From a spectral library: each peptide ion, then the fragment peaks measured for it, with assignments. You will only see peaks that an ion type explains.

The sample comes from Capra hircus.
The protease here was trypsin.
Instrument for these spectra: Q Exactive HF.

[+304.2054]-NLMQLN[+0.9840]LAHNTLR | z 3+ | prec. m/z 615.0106
101.07 340 imm Q
104.05 529 imm M
110.07 817 imm H
175.12 298 y1
209.10 70 int(AH)
252.11 85 int(HN)
305.21 81 whole tag
320.68 138 y5++
389.25 210 y3
419.25 999 b1
503.29 167 y4
532.34 915 b2
635.38 91 a3
640.35 191 y5
663.38 439 b3
711.39 215 y6
791.44 241 b4
824.47 180 y7
939.50 252 y8
1019.55 136 b6
1052.59 143 y9
P(correct): 99%

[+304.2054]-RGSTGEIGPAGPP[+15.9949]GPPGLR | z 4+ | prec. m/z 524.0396
102.06 71 imm E
127.09 222 int(GP-CO)
155.08 233 int(GP)
169.10 83 int(PA)
171.08 94 int(P[+15.9949]G)
175.12 151 y1
226.12 131 int(GPA)
270.17 115 y5++
355.20 114 y7++
403.73 127 y8++
442.28 119 y4
446.74 752 b6++
503.28 171 b7++
531.79 999 b8++
539.33 143 y5
580.32 115 b9++
596.35 137 y6
615.84 92 b10++
709.40 776 y7
806.45 79 y8
863.47 85 y9
864.48 135 a6
892.48 390 b6
1062.58 249 b8
P(correct): 90%